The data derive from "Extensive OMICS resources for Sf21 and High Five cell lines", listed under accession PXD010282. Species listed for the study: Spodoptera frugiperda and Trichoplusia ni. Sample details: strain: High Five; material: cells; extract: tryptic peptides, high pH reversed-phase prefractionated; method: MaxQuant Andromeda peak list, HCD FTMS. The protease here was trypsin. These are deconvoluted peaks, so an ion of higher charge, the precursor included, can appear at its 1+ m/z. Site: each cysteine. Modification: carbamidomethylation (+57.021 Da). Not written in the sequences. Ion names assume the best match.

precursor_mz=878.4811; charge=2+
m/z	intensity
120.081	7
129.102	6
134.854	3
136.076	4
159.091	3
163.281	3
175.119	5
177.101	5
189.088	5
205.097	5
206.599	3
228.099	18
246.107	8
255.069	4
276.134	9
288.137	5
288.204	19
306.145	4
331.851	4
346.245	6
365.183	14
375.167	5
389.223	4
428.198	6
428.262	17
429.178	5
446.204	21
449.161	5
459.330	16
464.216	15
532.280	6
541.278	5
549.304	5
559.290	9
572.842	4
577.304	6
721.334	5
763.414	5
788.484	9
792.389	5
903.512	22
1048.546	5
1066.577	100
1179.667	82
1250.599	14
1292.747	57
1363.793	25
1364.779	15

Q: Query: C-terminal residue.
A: K (lysine).

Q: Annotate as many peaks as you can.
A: y3 = 346.245, y4 = 459.330, y7 = 788.484, y8 = 903.512, y9 = 1066.577, y10 = 1179.667, y11 = 1292.747, y12 = 1363.793, b2 = 189.088, b3 = 246.107, b5 = 464.216, b6 = 577.304, y1-H2O = 129.102, b3-H2O = 228.099, b4-H2O = 375.167, b5-H2O = 446.204, b6-H2O = 559.290, a6 = 549.304, internal GF-CO = 177.101, internal GF = 205.097, internal GFA = 276.134, internal TGF-H2O = 288.137, internal TGF = 306.145, immonium F = 120.081, immonium Y = 136.076

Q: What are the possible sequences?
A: STGFALIYDTLDLAKK [almost certain]

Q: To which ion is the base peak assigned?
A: m/z 1066.577: y9, the last 9 residues (YDTLDLAKK), charge 1+.

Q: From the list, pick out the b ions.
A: b2, b3, b5 and b6.